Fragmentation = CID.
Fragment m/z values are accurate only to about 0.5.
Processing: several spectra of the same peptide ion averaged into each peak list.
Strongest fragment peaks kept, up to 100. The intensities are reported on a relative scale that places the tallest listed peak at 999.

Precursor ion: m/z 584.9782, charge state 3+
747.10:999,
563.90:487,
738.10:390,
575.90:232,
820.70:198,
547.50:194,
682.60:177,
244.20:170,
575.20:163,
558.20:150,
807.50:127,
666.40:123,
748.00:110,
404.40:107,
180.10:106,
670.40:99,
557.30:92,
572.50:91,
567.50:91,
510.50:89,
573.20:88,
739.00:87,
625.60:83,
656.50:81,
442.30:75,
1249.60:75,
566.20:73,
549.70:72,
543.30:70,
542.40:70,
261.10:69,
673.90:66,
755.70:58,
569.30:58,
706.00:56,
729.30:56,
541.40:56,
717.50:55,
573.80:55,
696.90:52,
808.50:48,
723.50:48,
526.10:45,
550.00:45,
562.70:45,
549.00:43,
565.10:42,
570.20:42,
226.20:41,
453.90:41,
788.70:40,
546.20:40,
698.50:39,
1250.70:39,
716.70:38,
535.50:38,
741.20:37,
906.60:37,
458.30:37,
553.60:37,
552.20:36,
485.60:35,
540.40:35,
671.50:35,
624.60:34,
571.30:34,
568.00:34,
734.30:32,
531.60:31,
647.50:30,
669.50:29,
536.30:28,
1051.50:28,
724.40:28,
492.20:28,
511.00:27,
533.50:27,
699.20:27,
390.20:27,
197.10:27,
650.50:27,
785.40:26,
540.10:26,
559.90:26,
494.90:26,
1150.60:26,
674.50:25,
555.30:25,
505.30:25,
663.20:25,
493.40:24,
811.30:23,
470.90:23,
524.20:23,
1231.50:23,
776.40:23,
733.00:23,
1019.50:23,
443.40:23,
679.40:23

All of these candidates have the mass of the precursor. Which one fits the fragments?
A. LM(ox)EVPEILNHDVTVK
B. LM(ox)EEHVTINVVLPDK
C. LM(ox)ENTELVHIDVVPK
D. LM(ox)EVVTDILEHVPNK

Answer: C (LM(ox)ENTELVHIDVVPK). Match counts for b and y ions: 6 for A, 13 for B, 23 for C and 8 for D.

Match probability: 0.99
Peak assignments:
244.20,y2 +PK
442.30,y4 +VV
557.30,y5 +D
670.40,y6 +I
807.50,y7 +H
404.40,y7^2+
906.60,y8 +V
453.90,y8^2+
510.50,y9^2+ +L
575.20,y10^2+ +E
625.60,y11^2+ +T
682.60,y12^2+ +N
747.10,y13^2+ +E
820.70,y14^2+ +M(ox)
547.50,y14^3+
261.10,b2 +LM(ox)
390.20,b3 +E
734.30,b6 +NTE
656.50,b11^2+
226.20,y2-H2O
738.10,y13-H2O^2+
443.40,y4 M+1
671.50,y6 M+1
808.50,y7 M+1